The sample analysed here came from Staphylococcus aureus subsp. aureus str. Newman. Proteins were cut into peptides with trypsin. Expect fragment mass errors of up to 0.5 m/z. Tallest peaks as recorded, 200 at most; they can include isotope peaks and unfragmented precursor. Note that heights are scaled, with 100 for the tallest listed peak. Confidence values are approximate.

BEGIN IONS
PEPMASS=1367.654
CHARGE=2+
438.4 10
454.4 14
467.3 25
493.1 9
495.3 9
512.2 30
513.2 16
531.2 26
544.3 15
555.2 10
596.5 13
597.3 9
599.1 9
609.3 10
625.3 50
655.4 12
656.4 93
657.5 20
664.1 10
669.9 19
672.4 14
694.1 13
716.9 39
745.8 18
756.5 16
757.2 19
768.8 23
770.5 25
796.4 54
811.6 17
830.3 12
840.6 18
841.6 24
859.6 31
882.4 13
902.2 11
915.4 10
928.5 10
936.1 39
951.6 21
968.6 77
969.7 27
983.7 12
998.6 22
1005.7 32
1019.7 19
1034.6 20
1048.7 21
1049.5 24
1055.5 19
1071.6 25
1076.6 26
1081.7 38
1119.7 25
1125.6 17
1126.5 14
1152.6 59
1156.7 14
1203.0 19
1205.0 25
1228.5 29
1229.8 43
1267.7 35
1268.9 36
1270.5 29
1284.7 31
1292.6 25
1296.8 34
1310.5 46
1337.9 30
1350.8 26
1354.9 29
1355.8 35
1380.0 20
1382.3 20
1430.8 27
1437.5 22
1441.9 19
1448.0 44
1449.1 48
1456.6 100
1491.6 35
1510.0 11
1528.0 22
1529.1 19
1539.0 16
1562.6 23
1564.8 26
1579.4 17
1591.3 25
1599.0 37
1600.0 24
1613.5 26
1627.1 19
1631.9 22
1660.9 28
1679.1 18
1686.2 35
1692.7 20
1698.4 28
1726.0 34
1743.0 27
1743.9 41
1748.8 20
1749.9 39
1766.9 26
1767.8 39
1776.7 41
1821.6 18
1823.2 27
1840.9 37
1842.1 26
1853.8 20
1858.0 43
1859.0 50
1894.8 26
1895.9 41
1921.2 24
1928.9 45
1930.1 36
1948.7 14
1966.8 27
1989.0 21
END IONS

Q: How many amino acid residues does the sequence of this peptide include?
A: The peptide has 26 residues.

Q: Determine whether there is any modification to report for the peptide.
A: Yes, specifically a heavy SILAC label on K26.

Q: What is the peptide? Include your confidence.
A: DAEITIYADGSDESDAIQAISDVLSK[Label:13C(6)15N(2)] [very high]

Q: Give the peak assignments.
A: 454.4: y4, 512.2: b5-H2O, 625.3: b6-H2O, 656.4: y6, 657.5: y6+i, 840.6: y8, 859.6: b8-H2O, 951.6: y9-NH3, 968.6: y9, 969.7: y9+i, 1049.5: b10, 1081.7: y10, 1152.6: y11, 1267.7: y12, 1310.5: y25^2, 1354.9: y13, 1564.8: b15-H2O, 1599.0: y15, 1600.0: y15+i, 1686.2: y16, 1743.0: y17, 1748.8: b17-H2O, 1766.9: b17, 1858.0: y18, 1859.0: y18+i, 1894.8: b18, 1928.9: y19, 1930.1: y19+i